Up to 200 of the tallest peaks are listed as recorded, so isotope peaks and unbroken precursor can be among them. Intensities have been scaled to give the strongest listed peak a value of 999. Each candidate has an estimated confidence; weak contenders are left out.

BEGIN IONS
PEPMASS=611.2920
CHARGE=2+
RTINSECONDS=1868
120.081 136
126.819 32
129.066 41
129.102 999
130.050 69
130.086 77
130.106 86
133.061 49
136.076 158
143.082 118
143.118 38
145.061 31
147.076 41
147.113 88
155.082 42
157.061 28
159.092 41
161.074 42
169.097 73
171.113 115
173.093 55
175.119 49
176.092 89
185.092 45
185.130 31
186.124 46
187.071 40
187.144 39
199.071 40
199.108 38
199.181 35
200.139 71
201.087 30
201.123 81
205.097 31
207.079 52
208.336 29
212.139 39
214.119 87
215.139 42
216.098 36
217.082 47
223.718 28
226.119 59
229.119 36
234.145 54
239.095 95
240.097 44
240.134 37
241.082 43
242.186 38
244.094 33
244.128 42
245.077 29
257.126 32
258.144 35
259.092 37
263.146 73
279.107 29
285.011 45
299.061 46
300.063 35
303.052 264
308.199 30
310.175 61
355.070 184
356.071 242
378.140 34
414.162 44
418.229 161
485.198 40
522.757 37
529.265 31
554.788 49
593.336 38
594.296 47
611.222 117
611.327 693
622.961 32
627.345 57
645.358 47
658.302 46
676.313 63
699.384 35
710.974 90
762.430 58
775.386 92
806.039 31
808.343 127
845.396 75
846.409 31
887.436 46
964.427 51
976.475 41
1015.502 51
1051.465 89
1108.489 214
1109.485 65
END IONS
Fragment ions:
y12	1108.489
y8	808.343
b2	171.113
y11	1051.465
y12 M+1	1109.485
y2	207.079
y10	964.427
b11	1015.502
b9	887.436
a2	143.118
b3-H2O	240.134
b3	258.144
b7	699.384
Sequence: IGSGVERMGAGMG (0.90)
Molecular formula: C48H84N16O17S2; Bonds covered: 7 of 12; Taxon: Homo sapiens; Observed mass: 1220.569 Da; Peptide ends: one end was not made by the enzyme

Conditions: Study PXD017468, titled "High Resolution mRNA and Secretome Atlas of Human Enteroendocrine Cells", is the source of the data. The biological source of the sample is Homo sapiens. Conditions of this sample: material: organoid conditioned medium; treatment: forskolin; dose: 10 µM; time: 24 h secretion after 5 days differentiation; extract: 10 kDa filtrate, endogenous peptides. Cleavage enzyme: trypsin. MS2 spectra: HCD, acquired on Q Exactive HF.